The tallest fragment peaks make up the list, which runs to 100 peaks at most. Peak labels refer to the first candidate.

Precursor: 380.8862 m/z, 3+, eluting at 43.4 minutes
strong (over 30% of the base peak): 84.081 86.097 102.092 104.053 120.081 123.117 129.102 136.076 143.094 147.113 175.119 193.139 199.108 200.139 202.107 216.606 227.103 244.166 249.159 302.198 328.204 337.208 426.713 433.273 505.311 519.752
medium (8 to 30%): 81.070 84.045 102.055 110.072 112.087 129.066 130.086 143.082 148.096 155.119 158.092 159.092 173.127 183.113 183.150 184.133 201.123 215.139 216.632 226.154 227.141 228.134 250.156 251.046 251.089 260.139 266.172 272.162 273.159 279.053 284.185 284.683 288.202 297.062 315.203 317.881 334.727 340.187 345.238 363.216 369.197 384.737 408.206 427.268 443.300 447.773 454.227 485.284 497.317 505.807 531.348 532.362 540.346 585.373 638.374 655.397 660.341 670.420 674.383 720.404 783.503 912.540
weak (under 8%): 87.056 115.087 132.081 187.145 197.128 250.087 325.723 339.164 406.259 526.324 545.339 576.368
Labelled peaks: y1 (147.113), y2 (244.166), y3 (315.203), y4 (443.300), y6 (670.420), y7 (783.503), y8 (912.540), y9 2+ (505.311), y9 3+ (337.208), y1-H2O (129.102), y1-NH3 (130.086), y2-H2O (226.154), y2-NH3 (227.141), y8-H2O 2+ (447.773), E-H2O immonium (84.045), K-NH3 immonium (84.081), L/I immonium (86.097), N immonium (87.056), E immonium (102.055), M immonium (104.053)
Peptide candidates:
1. MPEINIKAPK (confident, 99%)
Modifications: none; Molecular formula: C51H89N13O14S; Calculated mass: 1139.6373 Da; Error: -0.4 ppm; Bonds covered: 8 of 9; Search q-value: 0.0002; From protein: AHNAK nucleoprotein (Ahnak, E9Q616); Taxon: Mus musculus; Precursor neutral mass: 1139.637 Da; Stretches of unproven order: N5-I6

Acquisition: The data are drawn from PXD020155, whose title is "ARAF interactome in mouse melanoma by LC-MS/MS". Taxonomy: Mus musculus. Experimental condition: strain: NRAS-mutated mouse melanoma cells; material: cultured melanoma cells; medium: HAM F-12 with 10% fetal bovine serum; extract: anti-ARAF immunoprecipitation, on-bead tryptic digest. The proteins had been digested by trypsin. Acquisition details: instrument Q Exactive HF-X, fragmentation HCD.